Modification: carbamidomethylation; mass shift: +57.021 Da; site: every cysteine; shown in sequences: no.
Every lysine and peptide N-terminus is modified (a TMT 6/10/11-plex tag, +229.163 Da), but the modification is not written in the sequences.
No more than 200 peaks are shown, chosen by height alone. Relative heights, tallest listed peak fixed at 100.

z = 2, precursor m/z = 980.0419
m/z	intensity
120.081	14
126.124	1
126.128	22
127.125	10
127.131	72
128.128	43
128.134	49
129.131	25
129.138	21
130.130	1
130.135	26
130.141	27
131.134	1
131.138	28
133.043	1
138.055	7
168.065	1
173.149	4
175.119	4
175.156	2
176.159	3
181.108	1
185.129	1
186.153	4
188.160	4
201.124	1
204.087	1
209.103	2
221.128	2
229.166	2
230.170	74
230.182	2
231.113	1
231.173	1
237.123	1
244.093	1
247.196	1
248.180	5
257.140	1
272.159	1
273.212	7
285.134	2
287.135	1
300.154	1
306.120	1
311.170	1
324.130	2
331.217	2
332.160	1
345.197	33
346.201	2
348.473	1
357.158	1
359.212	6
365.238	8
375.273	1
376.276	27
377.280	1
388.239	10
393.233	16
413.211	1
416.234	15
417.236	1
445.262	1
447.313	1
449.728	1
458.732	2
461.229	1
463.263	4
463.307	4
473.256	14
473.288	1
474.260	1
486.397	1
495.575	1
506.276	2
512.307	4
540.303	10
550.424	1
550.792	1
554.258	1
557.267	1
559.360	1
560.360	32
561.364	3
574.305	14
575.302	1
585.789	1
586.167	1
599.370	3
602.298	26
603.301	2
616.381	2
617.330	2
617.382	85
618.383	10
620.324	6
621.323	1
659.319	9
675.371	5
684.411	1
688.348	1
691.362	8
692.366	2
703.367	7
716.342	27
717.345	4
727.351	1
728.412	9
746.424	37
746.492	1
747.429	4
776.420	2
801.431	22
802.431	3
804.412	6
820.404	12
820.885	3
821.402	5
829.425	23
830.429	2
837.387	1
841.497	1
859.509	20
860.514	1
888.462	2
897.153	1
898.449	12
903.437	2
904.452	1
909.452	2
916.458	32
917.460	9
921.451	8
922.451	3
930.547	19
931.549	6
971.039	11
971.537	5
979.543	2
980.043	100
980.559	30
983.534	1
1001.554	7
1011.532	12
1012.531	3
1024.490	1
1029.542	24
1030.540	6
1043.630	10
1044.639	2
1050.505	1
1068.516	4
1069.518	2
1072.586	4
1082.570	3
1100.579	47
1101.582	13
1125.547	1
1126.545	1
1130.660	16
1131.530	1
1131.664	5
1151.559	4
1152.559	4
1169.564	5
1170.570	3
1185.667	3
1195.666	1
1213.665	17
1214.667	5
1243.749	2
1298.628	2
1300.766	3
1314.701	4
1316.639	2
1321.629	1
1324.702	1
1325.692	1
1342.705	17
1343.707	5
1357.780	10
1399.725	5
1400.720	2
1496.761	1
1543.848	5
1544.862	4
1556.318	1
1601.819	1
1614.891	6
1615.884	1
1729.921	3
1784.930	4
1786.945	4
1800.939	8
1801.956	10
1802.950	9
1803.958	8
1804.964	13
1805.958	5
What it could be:
  DAGEGGLSLAIEGPSK (99%)
Theoretical neutral mass: 1958.0726 Da
Intensity explained: 78%
Source protein: Filamin-A (FLNA, P21333)
Protein positions: 1892-1907
Precursor neutral mass: 1958.069 Da
Order not shown by the fragments: none
Labelled peaks:
126.124  reporter
126.128  reporter
127.125  reporter
127.131  reporter
128.128  reporter
128.134  reporter
129.131  reporter
129.138  reporter
130.130  reporter
130.135  reporter
130.141  reporter
131.134  reporter
131.138  reporter
185.129  int LA
201.124  int LS
230.170  whole tag
231.173  whole tag iso1
244.093  int GEG
272.159  int SLA
300.154  int IEG
345.197  b1
346.201  b1 iso1
376.276  y1
377.280  y1 iso1
388.239  a2
416.234  b2
417.236  b2 iso1
445.262  a3
463.307  y2
473.256  b3
474.260  b3 iso1
560.360  y3
561.364  y3 iso1
574.305  a4
575.302  a4 iso1
599.370  y4-H2O
602.298  b4
603.301  b4 iso1
617.382  y4
618.383  y4 iso1
659.319  b5
688.348  a6
716.342  b6
717.345  b6 iso1
728.412  y5-H2O
746.424  y5
747.429  y5 iso1
801.431  a7
802.431  a7 iso1
829.425  b7
830.429  b7 iso1
841.497  y6-H2O
859.509  y6
860.514  y6 iso1
888.462  a8
898.449  b8-H2O
916.458  b8
917.460  b8 iso1
930.547  y7
931.549  y7 iso1
971.039  p-H2O++
971.537  p-H2O++ iso1
980.043  p++
1011.532  b9-H2O
1012.531  b9-H2O iso1
1029.542  b9
1030.540  b9 iso1
1043.630  y8
1044.639  y8 iso1
1072.586  a10
1082.570  b10-H2O
1100.579  b10
1101.582  b10 iso1
1130.660  y9
1131.664  y9 iso1
1185.667  a11
1213.665  b11
1214.667  b11 iso1
1243.749  y10
1300.766  y11
1314.701  a12
1324.702  b12-H2O
1342.705  b12
1343.707  b12 iso1
1357.780  y12
1399.725  b13
1400.720  b13 iso1
1543.848  y14
1544.862  y14 iso1
1614.891  y15
1615.884  y15 iso1

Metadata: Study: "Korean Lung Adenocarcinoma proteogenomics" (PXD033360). Sample organism: Homo sapiens. Peptides were produced with trypsin as the protease. Instrument and fragmentation method: Q Exactive, HCD.